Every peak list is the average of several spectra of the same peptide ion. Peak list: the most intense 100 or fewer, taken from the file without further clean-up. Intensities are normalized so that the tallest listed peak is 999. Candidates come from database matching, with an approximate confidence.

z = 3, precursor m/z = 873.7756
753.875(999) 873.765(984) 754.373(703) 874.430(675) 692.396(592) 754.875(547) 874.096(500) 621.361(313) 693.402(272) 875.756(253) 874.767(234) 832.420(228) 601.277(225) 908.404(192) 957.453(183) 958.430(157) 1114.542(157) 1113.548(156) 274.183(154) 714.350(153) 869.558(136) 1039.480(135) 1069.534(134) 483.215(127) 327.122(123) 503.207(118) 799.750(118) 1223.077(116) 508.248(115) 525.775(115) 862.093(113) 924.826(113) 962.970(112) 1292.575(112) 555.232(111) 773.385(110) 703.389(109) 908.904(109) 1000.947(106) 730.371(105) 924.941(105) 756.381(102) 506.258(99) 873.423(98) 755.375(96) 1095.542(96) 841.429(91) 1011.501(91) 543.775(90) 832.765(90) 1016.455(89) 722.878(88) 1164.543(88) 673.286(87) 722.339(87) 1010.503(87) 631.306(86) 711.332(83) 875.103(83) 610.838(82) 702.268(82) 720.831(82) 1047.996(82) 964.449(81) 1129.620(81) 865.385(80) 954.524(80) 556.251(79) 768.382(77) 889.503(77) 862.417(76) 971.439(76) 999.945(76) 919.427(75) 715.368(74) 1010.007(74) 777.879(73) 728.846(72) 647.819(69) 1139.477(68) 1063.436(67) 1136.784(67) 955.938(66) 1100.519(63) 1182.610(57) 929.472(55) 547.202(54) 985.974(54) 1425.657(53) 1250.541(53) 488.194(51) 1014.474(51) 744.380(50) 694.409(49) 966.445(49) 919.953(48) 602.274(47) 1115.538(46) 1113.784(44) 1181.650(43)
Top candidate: DKEDILGWGVPNDIDM(ox)IALSFVR
Match confidence: 99%
Modified residues: oxidation on M16
Formula: C117H183N29O37S
Share of listed intensity explained: 60%
Order not shown by the fragments: D1-D4, P11-I17, L19-F21
What each peak is: 274.18 [y2], 327.12 [int. PND], 488.19 [b4], 525.78 [y9-NH3++], 555.23 [int. PNDID], 601.28 [b5], 602.27 [b5 13C], 621.36 [y5], 692.40 [y6], 693.40 [y6 13C], 694.41 [y6 13C2], 702.27 [int. PNDIDM(ox)], 711.33 [b13-H2O++], 714.35 [b6], 753.88 [y13++], 754.37 [y13++ 13C], 754.88 [y13++ 13C2], 755.38 [y13++ 13C3], 768.38 [b14-NH3++], 873.77 [precursor+++], 874.10 [precursor+++ 13C], 874.43 [precursor+++ 13C2], 874.77 [precursor+++ 13C3], 924.94 [y16++], 955.94 [b17-NH3++], 957.45 [b8], 964.45 [b17++], 999.95 [b18++], 1010.01 [y18++], 1010.50 [y18++ 13C], 1014.47 [b9], 1048.00 [b19-NH3++], 1095.54 [b10-H2O], 1113.55 [b10], 1114.54 [b10 13C], 1115.54 [b10 13C2], 1164.54 [b21-H2O++], 1223.08 [b22++]

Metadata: The sample was sourced from Zea mays. Ion dissociation was performed by CID.